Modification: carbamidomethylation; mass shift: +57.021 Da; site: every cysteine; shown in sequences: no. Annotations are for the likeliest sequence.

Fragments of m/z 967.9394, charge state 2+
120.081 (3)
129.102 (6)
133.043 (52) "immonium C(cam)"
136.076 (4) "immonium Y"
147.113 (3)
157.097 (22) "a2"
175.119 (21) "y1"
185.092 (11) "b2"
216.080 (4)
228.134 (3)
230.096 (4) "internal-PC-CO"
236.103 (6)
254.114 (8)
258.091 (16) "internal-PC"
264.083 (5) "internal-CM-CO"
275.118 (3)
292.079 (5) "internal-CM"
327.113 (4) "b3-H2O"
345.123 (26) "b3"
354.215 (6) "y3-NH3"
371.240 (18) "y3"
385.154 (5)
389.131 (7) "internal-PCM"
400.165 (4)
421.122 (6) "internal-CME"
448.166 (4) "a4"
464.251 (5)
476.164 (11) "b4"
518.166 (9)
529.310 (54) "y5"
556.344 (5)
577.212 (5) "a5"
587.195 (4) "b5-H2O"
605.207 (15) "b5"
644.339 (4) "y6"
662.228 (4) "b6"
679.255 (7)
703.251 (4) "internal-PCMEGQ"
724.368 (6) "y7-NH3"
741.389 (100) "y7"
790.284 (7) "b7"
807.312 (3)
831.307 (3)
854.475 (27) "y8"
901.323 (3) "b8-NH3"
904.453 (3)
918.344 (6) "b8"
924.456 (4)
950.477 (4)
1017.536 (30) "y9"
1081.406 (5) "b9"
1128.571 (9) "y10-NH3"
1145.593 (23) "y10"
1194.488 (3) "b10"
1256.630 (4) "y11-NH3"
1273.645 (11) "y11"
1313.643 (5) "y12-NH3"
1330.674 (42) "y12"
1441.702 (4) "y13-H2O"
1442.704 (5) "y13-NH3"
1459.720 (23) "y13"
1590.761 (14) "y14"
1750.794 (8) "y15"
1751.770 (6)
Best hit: SPCMEGQQYLPDGTPVR
Match confidence: 99%
Calculated mass: 1933.8662 Da | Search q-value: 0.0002 | Taxon: Gallus gallus | Stretches of unproven order: S1-P2, G13-T14, P15-V16

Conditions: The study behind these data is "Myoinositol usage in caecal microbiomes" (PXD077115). Sample species: Gallus gallus. Recorded for this sample: material: enrichment culture cell pellet from caecal digesta; treatment: 13C-labelled myo-inositol, 1 mM; dose: 1 mM; time: 8 hour incubation; medium: anaerobic minimal medium, 39 °C. Enzyme used for proteolysis: trypsin. Fragmentation by HCD; spectra measured on Q Exactive HF.